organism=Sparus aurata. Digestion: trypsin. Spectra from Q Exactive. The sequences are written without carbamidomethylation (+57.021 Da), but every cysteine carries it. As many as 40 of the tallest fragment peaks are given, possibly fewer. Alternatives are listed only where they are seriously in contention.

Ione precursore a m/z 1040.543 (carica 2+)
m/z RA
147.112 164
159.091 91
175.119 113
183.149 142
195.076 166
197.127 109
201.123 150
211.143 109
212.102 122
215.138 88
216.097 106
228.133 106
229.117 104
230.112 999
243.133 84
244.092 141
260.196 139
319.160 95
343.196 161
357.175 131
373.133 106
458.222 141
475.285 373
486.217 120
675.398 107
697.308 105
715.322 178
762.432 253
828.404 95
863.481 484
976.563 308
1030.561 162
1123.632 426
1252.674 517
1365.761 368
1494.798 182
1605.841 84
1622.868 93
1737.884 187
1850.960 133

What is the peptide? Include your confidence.
TQLDQEIEFLTSSISQLK - near certain

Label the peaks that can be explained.
147.112 -> y1+, 260.196 -> y2+, 475.285 -> y4+, 675.398 -> y6+, 762.432 -> y7+, 863.481 -> y8+, 976.563 -> y9+, 1123.632 -> y10+, 1252.674 -> y11+, 1365.761 -> y12+, 1494.798 -> y13+, 1622.868 -> y14+, 1737.884 -> y15+, 1850.960 -> y16+, 230.112 -> b2+, 343.196 -> b3+, 458.222 -> b4+, 715.322 -> b6+, 828.404 -> b7+, 1605.841 -> y14-NH3+, 212.102 -> b2-H2O+, 697.308 -> b6-H2O+, 197.127 -> internal-LT-H2O, 201.123 -> internal-SI, 215.138 -> internal-LT, 216.097 -> internal-SQ, 229.117 -> internal-LD, 243.133 -> internal-EI, 244.092 -> internal-DQ, 357.175 -> internal-QLD, 373.133 -> internal-DQE, 486.217 -> internal-LDQE

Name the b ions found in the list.
b2, b3, b4, b6 and b7.